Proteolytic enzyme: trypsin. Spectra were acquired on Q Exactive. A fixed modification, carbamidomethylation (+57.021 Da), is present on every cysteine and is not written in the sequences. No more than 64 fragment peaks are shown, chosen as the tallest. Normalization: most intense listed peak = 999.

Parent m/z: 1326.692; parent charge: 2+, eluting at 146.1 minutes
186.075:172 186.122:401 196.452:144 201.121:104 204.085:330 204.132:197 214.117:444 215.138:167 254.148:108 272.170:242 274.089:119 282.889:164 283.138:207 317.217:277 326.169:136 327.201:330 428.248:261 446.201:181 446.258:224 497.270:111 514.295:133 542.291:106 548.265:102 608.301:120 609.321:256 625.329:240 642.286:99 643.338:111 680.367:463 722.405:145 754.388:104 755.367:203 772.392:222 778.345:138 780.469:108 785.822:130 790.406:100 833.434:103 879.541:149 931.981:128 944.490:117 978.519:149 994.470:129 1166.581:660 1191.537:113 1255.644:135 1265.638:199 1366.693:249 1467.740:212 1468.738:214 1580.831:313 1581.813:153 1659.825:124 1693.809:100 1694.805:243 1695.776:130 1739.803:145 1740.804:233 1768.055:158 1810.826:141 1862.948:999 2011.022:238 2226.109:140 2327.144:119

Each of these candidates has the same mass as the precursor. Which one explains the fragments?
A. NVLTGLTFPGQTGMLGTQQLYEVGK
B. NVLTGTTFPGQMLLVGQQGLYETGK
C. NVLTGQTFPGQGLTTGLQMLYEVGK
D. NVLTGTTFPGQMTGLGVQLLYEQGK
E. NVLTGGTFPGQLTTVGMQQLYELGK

The answer is E.

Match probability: 99%
Peak assignments:
204.13 y2
317.22 y3
446.26 y4
609.32 y5
722.41 y6
978.52 y8
1166.58 y10
1265.64 y11
1366.69 y12
1467.74 y13
1580.83 y14
1862.95 y17
931.98 y17(2+)
214.12 b2
327.20 b3
428.25 b4
542.29 b6
643.34 b7
790.41 b8
833.43 y7-17
625.33 b7-18
772.39 b8-18
186.12 a2
514.30 a6
201.12 int(TV)
215.14 int(LT)
283.14 int(PGQ)
497.27 int(PGQLT)
1468.74 y13+i